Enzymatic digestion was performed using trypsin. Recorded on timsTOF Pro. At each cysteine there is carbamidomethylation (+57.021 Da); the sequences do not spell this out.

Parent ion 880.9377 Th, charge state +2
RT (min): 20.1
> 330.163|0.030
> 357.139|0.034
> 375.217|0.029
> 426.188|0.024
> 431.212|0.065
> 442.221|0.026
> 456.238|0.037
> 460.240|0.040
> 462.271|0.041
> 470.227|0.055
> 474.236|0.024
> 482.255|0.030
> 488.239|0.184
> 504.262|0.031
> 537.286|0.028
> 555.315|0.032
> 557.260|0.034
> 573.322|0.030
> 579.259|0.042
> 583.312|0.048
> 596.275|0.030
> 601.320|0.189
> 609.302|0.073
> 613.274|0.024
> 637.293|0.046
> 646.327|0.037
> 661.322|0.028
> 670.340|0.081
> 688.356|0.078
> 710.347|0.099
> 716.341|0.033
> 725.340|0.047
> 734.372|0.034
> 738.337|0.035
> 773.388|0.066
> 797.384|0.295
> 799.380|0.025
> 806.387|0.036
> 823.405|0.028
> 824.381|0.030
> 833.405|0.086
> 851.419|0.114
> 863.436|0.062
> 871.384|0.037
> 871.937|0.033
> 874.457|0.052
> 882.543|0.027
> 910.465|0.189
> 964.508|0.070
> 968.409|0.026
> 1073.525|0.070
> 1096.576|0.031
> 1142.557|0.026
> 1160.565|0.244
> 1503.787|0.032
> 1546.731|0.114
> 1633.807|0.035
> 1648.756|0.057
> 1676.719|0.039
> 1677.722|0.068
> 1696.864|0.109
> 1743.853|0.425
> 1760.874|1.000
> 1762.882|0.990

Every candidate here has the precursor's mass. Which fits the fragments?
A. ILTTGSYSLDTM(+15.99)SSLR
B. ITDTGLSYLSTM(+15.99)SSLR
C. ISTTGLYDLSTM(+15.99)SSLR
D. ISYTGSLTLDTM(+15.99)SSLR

(B)
Match counts for b and y ions: 5 for A, 15 for B, 9 for C and 4 for D.

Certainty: 99%
Ions assigned:
462.271: y4
609.302: y5
710.347: y6
797.384: y7
910.465: y8
1073.525: y9
1160.565: y10
1546.731: y14
330.163: b3
431.212: b4
488.239: b5
601.320: b6
688.356: b7
851.419: b8
964.508: b9
1142.557: y10-H2O
470.227: b5-H2O
583.312: b6-H2O
670.340: b7-H2O
833.405: b8-H2O
460.240: a5
573.322: a6
871.937: precursor-H2O 2+
1760.874: precursor